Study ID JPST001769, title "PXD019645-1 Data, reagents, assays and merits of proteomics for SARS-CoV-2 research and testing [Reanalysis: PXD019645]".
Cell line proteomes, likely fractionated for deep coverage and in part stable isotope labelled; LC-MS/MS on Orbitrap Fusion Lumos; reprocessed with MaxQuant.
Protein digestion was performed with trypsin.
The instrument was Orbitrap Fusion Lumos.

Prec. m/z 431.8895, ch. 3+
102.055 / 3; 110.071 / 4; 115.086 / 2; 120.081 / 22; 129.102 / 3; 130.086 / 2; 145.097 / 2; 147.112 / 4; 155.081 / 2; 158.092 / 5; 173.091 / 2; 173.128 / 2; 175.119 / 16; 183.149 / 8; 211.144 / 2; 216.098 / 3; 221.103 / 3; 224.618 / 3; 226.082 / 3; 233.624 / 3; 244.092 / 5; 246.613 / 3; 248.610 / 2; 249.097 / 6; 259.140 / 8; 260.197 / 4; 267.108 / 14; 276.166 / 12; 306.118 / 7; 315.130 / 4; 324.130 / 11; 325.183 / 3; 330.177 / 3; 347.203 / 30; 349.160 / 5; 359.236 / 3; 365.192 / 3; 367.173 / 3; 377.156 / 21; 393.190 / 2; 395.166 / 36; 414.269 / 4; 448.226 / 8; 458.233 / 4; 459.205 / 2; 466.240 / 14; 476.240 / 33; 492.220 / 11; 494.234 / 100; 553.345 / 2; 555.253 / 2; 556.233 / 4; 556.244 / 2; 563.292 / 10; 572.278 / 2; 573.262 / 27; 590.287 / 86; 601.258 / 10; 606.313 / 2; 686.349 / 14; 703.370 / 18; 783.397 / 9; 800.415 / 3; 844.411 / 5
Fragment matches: [(175.119, "y1 +R"), (276.166, "y2 +T"), (347.203, "y3 +A"), (476.240, "y4 +E"), (590.287, "y5 +N"), (703.370, "y6 +L"), (800.415, "y7 +P"), (267.108, "b2 +EH"), (324.130, "b3 +G"), (395.166, "b4 +A"), (494.234, "b5 +V"), (158.092, "y1-NH3"), (259.140, "y2-NH3"), (330.177, "y3-NH3"), (458.233, "y4-H2O"), (572.278, "y5-H2O"), (573.262, "y5-NH3"), (783.397, "y7-NH3"), (249.097, "b2-H2O"), (306.118, "b3-H2O"), (377.156, "b4-H2O"), (102.055, "a1"), (367.173, "a4"), (466.240, "a5"), (145.097, "int. AT-CO"), (155.081, "int. AT-H2O"), (173.091, "int. AT"), (183.149, "int. PL-CO"), (211.144, "int. PL"), (216.098, "int. NE-CO"), (226.082, "int. NE-H2O"), (244.092, "int. NE"), (315.130, "int. NEA"), (325.183, "int. PLN"), (365.192, "int. HGAV"), (110.071, "immonium H")]
Candidate: EHGAVPLNEATR
Assignment confidence: very high
Not ruled out: none in contention
Chemical formula: C54H88N18O19 | Monoisotopic mass: 1292.6473 Da | Mass error: -0.5 ppm | Neutral mass: 1292.647 Da | Residues the ladder does not order: E1-H2